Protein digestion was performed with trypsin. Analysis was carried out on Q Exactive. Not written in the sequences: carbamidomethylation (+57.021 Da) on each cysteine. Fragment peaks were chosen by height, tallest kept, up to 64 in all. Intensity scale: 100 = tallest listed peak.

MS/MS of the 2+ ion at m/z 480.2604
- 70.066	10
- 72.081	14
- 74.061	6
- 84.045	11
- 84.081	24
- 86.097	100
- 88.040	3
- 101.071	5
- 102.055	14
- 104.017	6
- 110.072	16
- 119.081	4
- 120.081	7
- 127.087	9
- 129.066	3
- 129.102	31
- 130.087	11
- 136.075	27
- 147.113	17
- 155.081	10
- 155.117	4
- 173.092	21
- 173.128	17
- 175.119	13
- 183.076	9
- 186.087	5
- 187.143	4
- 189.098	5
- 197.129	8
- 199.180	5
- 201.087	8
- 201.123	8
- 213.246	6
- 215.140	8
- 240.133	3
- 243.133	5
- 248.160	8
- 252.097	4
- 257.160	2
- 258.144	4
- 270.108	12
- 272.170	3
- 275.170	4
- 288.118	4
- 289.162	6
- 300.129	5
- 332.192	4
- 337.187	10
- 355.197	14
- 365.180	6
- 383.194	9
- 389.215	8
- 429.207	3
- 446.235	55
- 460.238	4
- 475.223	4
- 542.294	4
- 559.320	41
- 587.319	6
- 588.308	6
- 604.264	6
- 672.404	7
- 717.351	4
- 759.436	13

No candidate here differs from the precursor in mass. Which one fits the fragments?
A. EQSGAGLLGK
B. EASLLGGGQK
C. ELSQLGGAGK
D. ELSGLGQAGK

Best fit: B
Tally of matched b and y ions: 1 for A, 10 for B, 5 for C and 3 for D.

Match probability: 0.99
Ion assignments:
Imm-E-H2O 84.045
Imm-K-NH3 84.081
Imm-L/I 86.097
Imm-Q 101.071
a1 102.055
y1-H2O 129.102
y1-NH3 130.087
y1 147.113
a2 173.092
int SL-CO 173.128
b2-H2O 183.076
int GQ 186.087
b2 201.087
int SL 201.123
y2-H2O 257.160
y2-NH3 258.144
b3-H2O 270.108
y2 275.170
b3 288.118
int GGGQ 300.129
y3 332.192
b4-H2O 383.194
y4 389.215
y5-NH3 429.207
y5 446.235
y6-NH3 542.294
y6 559.320
y7 672.404
y8 759.436